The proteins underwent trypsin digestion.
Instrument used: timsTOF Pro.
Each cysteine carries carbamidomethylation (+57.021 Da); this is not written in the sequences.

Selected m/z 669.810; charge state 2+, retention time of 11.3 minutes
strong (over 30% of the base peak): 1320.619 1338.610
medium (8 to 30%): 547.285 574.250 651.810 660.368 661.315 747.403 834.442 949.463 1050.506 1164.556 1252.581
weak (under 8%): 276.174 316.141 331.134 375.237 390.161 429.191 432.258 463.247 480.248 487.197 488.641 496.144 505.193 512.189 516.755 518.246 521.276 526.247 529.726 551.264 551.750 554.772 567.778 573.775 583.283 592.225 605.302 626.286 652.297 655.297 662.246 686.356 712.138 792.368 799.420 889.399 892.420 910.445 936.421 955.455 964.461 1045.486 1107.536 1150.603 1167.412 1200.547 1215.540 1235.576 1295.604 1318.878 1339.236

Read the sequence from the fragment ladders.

Precursor: m/z 669.810; charge: 2+; neutral mass: 1337.605 Da.

y series | from C-terminus | start H2O + H+ (19.018):
y? 375.237: +356.219 = a stretch that the mass alone does not identify
y? 432.258: +57.021 = G
y? 547.285: +115.027 = D
y? 660.368: +113.083 = L/I
y? 747.403: +87.035 = S
y? 834.442: +87.039 = S
y? 949.463: +115.021 = D
y? 1050.506: +101.043 = T
y? 1107.536: +57.030 = G
y? 1164.556: +57.020 = G
Subtract the last y ion from the whole peptide (MH+): 174.06 = perhaps S + S

Starting from a proton (1.007), the b series reads from the N-terminus:
b? 390.161: +389.154 = a stretch that the mass alone does not identify
b? 505.193: +115.032 = D
b? 592.225: +87.032 = S

These steps get as far as <174.06>GGTDSSLDG<356.219>, leaving the gaps open. Leu and Ile weigh the same, so both are written L.

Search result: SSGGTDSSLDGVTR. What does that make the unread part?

174.06 Da is SS, whose residues add up to 174.064.
356.219 Da is VTR, whose residues add up to 356.217.
Peptide mass: 1337.606 Da (calculated).

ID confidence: 99%
Fragment ions: 375.24 -> y3; 390.16 -> b5; 432.26 -> y4; 505.19 -> b6; 516.76 -> y10-H2O^2+; 547.29 -> y5; 573.78 -> y12-H2O^2+; 592.23 -> b7; 660.37 -> y6; 747.40 -> y7; 834.44 -> y8; 949.46 -> y9; 1050.51 -> y10; 1107.54 -> y11; 1164.56 -> y12